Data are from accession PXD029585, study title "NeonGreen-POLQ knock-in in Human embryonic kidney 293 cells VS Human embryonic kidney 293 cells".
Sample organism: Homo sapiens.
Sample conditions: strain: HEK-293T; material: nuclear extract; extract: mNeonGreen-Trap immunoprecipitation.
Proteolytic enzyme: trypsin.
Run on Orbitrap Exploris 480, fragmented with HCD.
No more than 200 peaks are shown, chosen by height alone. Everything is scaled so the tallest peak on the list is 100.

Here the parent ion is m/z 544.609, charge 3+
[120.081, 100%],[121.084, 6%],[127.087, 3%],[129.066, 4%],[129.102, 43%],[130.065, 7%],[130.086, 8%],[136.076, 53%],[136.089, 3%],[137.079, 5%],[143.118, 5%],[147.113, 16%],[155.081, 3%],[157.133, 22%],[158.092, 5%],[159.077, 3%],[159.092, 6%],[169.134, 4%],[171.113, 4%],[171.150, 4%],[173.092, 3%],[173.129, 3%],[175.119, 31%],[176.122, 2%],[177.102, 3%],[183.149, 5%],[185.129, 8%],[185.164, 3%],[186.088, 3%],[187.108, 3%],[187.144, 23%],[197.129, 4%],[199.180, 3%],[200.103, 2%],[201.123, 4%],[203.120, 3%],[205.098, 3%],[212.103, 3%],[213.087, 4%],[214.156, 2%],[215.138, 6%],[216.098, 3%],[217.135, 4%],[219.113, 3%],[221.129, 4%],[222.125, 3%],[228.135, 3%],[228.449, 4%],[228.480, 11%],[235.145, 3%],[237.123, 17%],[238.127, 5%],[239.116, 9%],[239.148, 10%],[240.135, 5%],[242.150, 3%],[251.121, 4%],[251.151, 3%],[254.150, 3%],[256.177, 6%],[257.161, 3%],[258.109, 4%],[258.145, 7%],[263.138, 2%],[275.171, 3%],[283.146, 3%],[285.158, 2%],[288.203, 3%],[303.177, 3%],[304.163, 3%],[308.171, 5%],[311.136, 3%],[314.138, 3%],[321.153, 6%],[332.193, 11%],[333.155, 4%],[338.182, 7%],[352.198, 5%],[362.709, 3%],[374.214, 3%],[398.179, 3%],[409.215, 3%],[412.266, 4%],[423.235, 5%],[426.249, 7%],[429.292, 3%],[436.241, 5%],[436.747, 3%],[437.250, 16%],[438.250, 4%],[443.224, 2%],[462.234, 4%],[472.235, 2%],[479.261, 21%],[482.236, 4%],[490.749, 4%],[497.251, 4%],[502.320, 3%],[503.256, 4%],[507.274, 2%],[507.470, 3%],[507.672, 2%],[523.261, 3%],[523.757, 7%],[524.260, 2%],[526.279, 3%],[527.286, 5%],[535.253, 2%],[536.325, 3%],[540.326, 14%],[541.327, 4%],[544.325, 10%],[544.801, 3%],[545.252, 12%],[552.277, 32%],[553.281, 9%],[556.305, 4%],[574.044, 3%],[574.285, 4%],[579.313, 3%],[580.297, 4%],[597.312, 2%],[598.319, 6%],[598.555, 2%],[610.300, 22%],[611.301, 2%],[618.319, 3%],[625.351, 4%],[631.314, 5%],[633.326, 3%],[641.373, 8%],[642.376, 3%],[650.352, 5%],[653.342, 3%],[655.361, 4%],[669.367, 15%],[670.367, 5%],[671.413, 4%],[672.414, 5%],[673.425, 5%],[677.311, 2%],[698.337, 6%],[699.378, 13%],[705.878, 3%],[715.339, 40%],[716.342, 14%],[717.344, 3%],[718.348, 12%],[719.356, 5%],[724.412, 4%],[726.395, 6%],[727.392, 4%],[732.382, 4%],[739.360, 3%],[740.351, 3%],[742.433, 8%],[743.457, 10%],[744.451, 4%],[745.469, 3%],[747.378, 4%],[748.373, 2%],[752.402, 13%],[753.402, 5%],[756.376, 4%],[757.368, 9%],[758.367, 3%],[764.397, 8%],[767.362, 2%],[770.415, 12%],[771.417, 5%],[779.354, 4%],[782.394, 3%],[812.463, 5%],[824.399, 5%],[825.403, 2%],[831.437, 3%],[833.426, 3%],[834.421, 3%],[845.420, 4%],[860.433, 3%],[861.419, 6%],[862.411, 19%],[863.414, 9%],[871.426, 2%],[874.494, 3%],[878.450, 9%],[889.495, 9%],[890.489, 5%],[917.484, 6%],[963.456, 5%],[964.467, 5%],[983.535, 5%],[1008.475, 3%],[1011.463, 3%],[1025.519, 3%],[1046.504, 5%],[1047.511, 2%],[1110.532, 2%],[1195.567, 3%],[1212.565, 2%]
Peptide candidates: {"VRVGQETFYDVYR": "firm, 99%"}
Molecular formula: C74H110N20O22; Cleavages seen: 10 of 12; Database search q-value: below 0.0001; Neutral mass: 1630.805 Da; Order taken from the database: V1-R2, V3-G4
Peak identities: [(120.081, "b2-NH3++"), (136.076, "Imm-Y"), (137.079, "Imm-Y isotope"), (158.092, "y1-NH3"), (175.119, "y1"), (176.122, "y1 isotope"), (186.088, "GQ internal"), (235.145, "VY-CO internal"), (239.148, "b2-NH3"), (256.177, "b2"), (258.109, "QE internal"), (263.138, "VY internal"), (285.158, "VGQ internal"), (321.153, "y2-NH3"), (338.182, "y2"), (412.266, "b4"), (437.250, "y3"), (438.250, "y3 isotope"), (482.236, "y7++"), (535.253, "y4-NH3"), (540.326, "b5"), (541.327, "b5 isotope"), (552.277, "y4"), (553.281, "y4 isotope"), (641.373, "a6"), (642.376, "a6 isotope"), (669.367, "b6"), (670.367, "b6 isotope"), (715.339, "y5"), (716.342, "y5 isotope"), (717.344, "y5 2nd isotope"), (752.402, "b7-H2O"), (753.402, "b7-H2O isotope"), (770.415, "b7"), (771.417, "b7 isotope"), (862.411, "y6"), (863.414, "y6 isotope"), (889.495, "a8"), (917.484, "b8"), (963.456, "y7"), (964.467, "y7 isotope"), (1195.567, "b10")]
Probably co-isolated: AITHLNNNFMFGQK, 3+, precursor 545.61. Ions: y1 147.113, b2 185.129, y2 275.171, y3 332.193, b4 423.235, y4 479.261, y5 610.300, y6 757.368, b8 878.450, b9 1025.519